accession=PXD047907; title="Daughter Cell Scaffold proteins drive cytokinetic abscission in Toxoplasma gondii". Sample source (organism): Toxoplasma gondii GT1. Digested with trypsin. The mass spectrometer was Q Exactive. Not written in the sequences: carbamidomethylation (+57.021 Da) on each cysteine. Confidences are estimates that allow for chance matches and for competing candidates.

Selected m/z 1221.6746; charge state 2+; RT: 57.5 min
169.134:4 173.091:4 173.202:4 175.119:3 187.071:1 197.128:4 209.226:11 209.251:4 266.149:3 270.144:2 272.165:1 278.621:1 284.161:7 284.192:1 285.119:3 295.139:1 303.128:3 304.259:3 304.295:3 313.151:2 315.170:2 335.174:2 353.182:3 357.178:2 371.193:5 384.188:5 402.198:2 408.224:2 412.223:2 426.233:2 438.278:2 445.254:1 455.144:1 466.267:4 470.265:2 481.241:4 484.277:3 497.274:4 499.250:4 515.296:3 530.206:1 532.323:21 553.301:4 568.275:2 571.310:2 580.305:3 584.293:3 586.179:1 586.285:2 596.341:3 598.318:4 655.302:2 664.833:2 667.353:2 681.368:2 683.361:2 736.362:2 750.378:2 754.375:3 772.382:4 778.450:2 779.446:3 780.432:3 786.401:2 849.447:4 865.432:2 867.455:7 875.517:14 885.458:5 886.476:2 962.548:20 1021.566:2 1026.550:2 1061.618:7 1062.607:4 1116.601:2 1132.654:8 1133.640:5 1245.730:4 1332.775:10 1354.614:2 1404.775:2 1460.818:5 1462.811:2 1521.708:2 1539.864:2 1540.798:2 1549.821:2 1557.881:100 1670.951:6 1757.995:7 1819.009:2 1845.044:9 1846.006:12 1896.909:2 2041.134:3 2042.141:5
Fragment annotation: 175.119 y1 +R, 532.323 y4 +PLF, 778.450 y6 +FV, 875.517 y7 +P, 962.548 y8 +S, 1061.618 y9 +V, 1132.654 y10 +A, 1245.730 y11 +L, 1332.775 y12 +S, 1460.818 y14 +GA, 1557.881 y15 +P, 779.446 y15 2+, 1670.951 y16 +L, 1757.995 y17 +S, 1845.044 y18 +S, 2041.134 y20 +PV, 315.170 b4, 402.198 b5 +S, 499.250 b6 +P, 598.318 b7 +V, 772.382 b9 +SS, 885.458 b10 +L, 515.296 y4-NH3, 1539.864 y15-H2O, 384.188 b5-H2O, 481.241 b6-H2O, 580.305 b7-H2O, 667.353 b8-H2O, 754.375 b9-H2O, 867.455 b10-H2O, 1462.811 b17-H2O, 1549.821 b18-H2O, 169.134 internal PV-CO, 197.128 internal PV, 266.149 internal SPV-H2O, 284.161 internal SPV, 303.128 internal SGAS, 313.151 internal GASP, 371.193 internal SPVS, 426.233 internal PGASL, 484.277 internal PVSSL, 497.274 internal PGASLA, 2042.141 y20 iso1
Possible identities: {"VSGASPVSSLPGASLAVSPFVPLFR": 0.99}
Theoretical neutral mass: 2441.3318 Da; Intensity explained: 69%; Bonds covered: 17 of 24; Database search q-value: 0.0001; Protein match: Bromodomain-containing protein (TGGT1_263580, A0A125YZ61); Position in protein: 38-62; Precursor neutral mass: 2441.335 Da; Residues the ladder does not order: V1-A4, G12-A13, F20-V21, P22-F24